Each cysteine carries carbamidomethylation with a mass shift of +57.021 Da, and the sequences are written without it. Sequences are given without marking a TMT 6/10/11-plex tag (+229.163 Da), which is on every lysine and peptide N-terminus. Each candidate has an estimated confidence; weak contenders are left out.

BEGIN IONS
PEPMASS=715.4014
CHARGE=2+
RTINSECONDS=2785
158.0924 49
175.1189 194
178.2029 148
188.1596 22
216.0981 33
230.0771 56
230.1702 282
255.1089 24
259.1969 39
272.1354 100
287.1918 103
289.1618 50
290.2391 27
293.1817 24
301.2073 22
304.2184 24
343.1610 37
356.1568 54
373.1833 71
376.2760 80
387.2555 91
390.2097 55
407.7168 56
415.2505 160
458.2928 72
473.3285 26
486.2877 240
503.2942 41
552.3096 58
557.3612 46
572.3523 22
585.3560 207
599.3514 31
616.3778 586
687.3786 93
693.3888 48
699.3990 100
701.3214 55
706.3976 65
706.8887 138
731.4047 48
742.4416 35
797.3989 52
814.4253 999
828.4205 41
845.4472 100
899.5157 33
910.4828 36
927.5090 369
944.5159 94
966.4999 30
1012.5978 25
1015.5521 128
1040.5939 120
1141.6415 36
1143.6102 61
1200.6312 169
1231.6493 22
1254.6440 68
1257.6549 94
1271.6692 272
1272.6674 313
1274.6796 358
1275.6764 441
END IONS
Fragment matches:
158.0924: y1-NH3
175.1189: y1
216.0981: int TN
230.0771: int ND
230.1702: cleaved tag
259.1969: a1
272.1354: y2-NH3
287.1918: b1
289.1618: y2
343.1610: int NDL
373.1833: y3-NH3
387.2555: a2
390.2097: y3
415.2505: b2
458.2928: a3
486.2877: b3
503.2942: y4
557.3612: a4
585.3560: b4
599.3514: y5-NH3
616.3778: y5
699.3990: b5
706.3976: precursor-H2O^2+
706.8887: precursor-NH3^2+
731.4047: y6
797.3989: b6-NH3
814.4253: b6
828.4205: y7-NH3
845.4472: y7
899.5157: a7
910.4828: b7-NH3
927.5090: b7
944.5159: y8
1012.5978: a8
1015.5521: y9
1040.5939: b8
1141.6415: b9
1143.6102: y10
Possible sequences:
* GQAVNDLITNR	confident
Mods: only the fixed ones | Calculated monoisotopic mass: 1428.7888 Da | Error: -0.4 ppm | Matched intensity: 66% | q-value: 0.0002 | Taxon: Mus musculus | Measured neutral mass: 1428.788 Da | Order not fixed by the main ion series: none

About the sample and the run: Taxonomy: Mus musculus. Study of how liver-specific loss of the biotin ligase Hlcs, which removes all biotin-dependent carboxylation, changes the liver proteome. Livers of 24 h fasted Hlcs floxed mice injected with eGFP (control) or iCre virus were pooled in one TMT 10-plex set and fractionated into 24 fractions. Sample conditions: run type: fraction series; material: liver; genotype: Hlcs floxed; time: 24 h fasted; tmt mix: eGFP-injected control and iCre-injected Hlcs liver knockout; fraction: 13. The protease used was trypsin. Spectra from Orbitrap Fusion Lumos, fragmentation method HCD.